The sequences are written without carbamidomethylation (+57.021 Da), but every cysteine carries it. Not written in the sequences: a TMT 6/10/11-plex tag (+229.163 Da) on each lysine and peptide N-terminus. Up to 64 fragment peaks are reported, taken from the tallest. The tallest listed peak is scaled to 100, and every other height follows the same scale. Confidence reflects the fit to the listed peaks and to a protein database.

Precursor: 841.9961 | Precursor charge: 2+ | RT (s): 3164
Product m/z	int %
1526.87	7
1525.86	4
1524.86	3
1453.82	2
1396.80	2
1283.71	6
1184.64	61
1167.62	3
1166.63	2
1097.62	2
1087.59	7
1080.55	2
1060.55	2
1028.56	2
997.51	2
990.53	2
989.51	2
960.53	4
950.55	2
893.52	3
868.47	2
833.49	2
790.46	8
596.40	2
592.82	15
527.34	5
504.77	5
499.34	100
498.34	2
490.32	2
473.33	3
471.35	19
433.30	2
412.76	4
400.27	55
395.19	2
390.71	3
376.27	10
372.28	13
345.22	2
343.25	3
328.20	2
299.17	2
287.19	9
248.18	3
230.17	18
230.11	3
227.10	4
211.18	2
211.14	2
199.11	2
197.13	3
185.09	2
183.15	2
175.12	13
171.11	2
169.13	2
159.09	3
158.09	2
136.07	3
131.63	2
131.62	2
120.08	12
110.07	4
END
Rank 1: GLVPPAEGFLQGLR
Assignment confidence: 99%
Elemental formula: C75[13C]4H128N19[15N]O20
Calculated mass: 1681.9718 Da
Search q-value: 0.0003
Protein match: Glutamate-1-semialdehyde 2,1-aminomutase (hemL, A0A6P1ZE28)
Location: 211-224
Measured neutral mass: 1681.978 Da
Peptide ends: one end was not made by the enzyme
Order not shown by the fragments: A6-E7, L10-Q11, G12-L13
Peak identities:
y1: 175.12
y3: 345.22
y7: 790.46
y9: 990.53
y10: 1087.59
y11: 1184.64
y11++: 592.82
y12: 1283.71
y13: 1396.80
b1: 287.19
b2: 400.27
b3: 499.34
b4: 596.40
b7: 893.52
b8: 950.55
b9: 1097.62
y1-NH3: 158.09
y3-NH3: 328.20
y11-H2O: 1166.63
y11-NH3: 1167.62
a2: 372.28
a3: 471.35
int. VP-CO: 169.13
int. GL: 171.11
int. VP: 197.13
int. LQG: 299.17
int. PPAE: 395.19
immonium F: 120.08
intact tag: 230.17

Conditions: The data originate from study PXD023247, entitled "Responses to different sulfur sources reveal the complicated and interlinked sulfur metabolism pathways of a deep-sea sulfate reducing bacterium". The biological source of the sample is Oceanidesulfovibrio marinus. Experimental condition: run type: fraction series; strain: CS1; material: cells. Digestion of the proteins employed trypsin. The mass spectrometer used was Q Exactive Plus, with HCD as the fragmentation method.